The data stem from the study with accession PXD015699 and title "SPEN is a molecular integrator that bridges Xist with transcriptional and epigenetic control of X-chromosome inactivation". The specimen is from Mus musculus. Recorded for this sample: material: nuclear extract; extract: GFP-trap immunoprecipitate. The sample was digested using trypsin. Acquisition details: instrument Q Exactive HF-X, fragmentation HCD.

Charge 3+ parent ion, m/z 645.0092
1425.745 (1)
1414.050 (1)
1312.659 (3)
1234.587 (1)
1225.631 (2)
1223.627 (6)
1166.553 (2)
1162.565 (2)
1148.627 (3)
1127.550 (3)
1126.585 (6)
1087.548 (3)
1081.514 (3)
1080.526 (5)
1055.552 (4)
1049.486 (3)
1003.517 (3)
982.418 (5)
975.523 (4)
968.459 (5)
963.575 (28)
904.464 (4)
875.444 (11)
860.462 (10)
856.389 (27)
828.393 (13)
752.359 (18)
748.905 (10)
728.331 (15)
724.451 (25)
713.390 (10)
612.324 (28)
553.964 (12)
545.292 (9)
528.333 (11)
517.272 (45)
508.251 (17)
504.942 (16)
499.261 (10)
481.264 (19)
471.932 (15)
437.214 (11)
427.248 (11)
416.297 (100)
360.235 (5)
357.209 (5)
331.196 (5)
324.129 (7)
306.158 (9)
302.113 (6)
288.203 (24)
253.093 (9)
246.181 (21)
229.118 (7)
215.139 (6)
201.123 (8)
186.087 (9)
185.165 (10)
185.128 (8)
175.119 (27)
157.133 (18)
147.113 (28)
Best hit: ALDHAISVASDHNVKEVK, probability 99%
Molecular formula: C83H137N25O28
Theoretical neutral mass: 1932.0065 Da
Precursor error: -0.4 ppm
Intensity explained: 24%
Bond coverage: 9 of 17
Measured neutral mass: 1932.006 Da
Residues whose order the peaks leave open: A1-L2, I6-V8, S10-D11, H12-E16
Identified fragments:
1425.745 (1) = ?
1414.050 (1) = ?
1312.659 (3) = ?
1234.587 (1) = ?
1225.631 (2) = ?
1223.627 (6) = ?
1166.553 (2) = ?
1162.565 (2) = ?
1148.627 (3) = ?
1127.550 (3) = ?
1126.585 (6) = y10
1087.548 (3) = ?
1081.514 (3) = ?
1080.526 (5) = b11
1055.552 (4) = y9
1049.486 (3) = ?
1003.517 (3) = ?
982.418 (5) = ?
975.523 (4) = ?
968.459 (5) = ?
963.575 (28) = ?
904.464 (4) = ?
875.444 (11) = ?
860.462 (10) = b9-H2O
856.389 (27) = ?
828.393 (13) = ?
752.359 (18) = ?
748.905 (10) = y14 2+
728.331 (15) = ?
724.451 (25) = ?
713.390 (10) = y13 2+
612.324 (28) = ?
553.964 (12) = ?
545.292 (9) = y15 3+
528.333 (11) = ?
517.272 (45) = ?
508.251 (17) = b5
504.942 (16) = ?
499.261 (10) = ?
481.264 (19) = ?
471.932 (15) = ?
437.214 (11) = b4
427.248 (11) = y7 2+
416.297 (100) = ?
360.235 (5) = ?
357.209 (5) = y3-H2O
331.196 (5) = ?
324.129 (7) = int. DHA
306.158 (9) = ?
302.113 (6) = ?
288.203 (24) = ?
253.093 (9) = ?
246.181 (21) = y2
229.118 (7) = ?
215.139 (6) = ?
201.123 (8) = ?
186.087 (9) = ?
185.165 (10) = ?
185.128 (8) = b2
175.119 (27) = ?
157.133 (18) = a2
147.113 (28) = y1